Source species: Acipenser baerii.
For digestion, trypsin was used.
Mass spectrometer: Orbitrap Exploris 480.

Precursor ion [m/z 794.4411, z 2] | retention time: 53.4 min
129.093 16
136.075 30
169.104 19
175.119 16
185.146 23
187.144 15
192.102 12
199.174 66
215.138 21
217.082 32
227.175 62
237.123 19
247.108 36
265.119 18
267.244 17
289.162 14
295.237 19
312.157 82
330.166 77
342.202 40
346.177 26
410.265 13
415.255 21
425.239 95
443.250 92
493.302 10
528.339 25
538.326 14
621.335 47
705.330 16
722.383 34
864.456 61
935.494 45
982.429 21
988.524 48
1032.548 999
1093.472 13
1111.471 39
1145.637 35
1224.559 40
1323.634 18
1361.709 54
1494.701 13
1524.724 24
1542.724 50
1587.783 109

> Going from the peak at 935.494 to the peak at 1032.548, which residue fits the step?
The distance between the peaks is 97.054, which fits the residue mass of proline (P), 97.053.

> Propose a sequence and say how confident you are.
ILDTLPAAATPTTFR, secure, 99%

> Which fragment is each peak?
175.119 → y1
621.335 → y5
722.383 → y6
864.456 → y8
935.494 → y9
1032.548 → y10
1145.637 → y11
1361.709 → y13
227.175 → b2
342.202 → b3
443.250 → b4
425.239 → b4-H2O
538.326 → b5-H2O
415.255 → a4
187.144 → int. TL-CO
215.138 → int. TL
217.082 → int. DT
312.157 → int. LDT-H2O
330.166 → int. LDT

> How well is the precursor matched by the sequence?
Compared with the calculated m/z (794.4407), the error amounts to +0.5 ppm.

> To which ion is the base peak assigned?
The peak at m/z 1032.548 is y10: the last 10 residues (PAAATPTTFR), charge 1+.

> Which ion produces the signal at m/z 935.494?
m/z 935.494 is y9: the last 9 residues (AAATPTTFR), charge 1+.

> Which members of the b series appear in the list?
b2, b3 and b4.